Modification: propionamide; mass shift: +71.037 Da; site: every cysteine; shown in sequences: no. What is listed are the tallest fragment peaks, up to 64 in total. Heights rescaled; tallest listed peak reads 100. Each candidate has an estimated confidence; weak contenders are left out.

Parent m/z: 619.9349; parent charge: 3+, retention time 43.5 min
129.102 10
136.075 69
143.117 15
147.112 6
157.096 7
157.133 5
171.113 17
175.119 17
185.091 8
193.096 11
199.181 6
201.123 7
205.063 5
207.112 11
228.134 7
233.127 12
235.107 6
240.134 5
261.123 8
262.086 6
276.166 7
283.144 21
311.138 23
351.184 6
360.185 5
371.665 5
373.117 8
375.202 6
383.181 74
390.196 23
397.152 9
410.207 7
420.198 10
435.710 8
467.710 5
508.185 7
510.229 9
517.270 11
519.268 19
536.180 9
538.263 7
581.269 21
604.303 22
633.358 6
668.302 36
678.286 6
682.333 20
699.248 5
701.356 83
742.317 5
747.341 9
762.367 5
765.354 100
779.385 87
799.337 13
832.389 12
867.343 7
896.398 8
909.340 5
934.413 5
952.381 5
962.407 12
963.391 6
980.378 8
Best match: YFVQGM[+15.9949]GYMPSASM[+15.9949]TR, secure, 99%
PTMs: oxidation on M6 and oxidation on M14 | Molecular formula: C80H120N20O25S3 | Calculated monoisotopic mass: 1856.7896 Da | Precursor error: -3.6 ppm | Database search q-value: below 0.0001 | Precursor neutral mass: 1856.783 Da
Peak labels:
- 136.075: imm(Y)
- 157.096: int. PS-CO
- 175.119: y1
- 185.091: int. PS
- 205.063: int. GM[+15.9949]
- 228.134: int. VQ
- 262.086: int. GM[+15.9949]G
- 276.166: y2
- 283.144: a2
- 311.138: b2
- 351.184: y7-CH4SO++
- 375.202: int. FVQ
- 383.181: y7++
- 410.207: b3
- 510.229: y4
- 517.270: y5-CH4SO
- 538.263: b4
- 581.269: y5
- 604.303: y6-CH4SO
- 668.302: y6
- 701.356: y7-CH4SO
- 742.317: b6
- 747.341: y7-H2O
- 765.354: y7
- 799.337: b7
- 896.398: y8
- 934.413: a8
- 962.407: b8

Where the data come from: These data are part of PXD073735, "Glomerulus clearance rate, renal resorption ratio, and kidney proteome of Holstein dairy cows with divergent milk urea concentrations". This sample is of Bos taurus origin. The sample: strain: German Holstein; material: kidney cortex and medulla; medium: total mixed ration, 15% crude protein. Proteolysis was carried out with trypsin. The mass spectrometer used for acquisition was Q Exactive HF.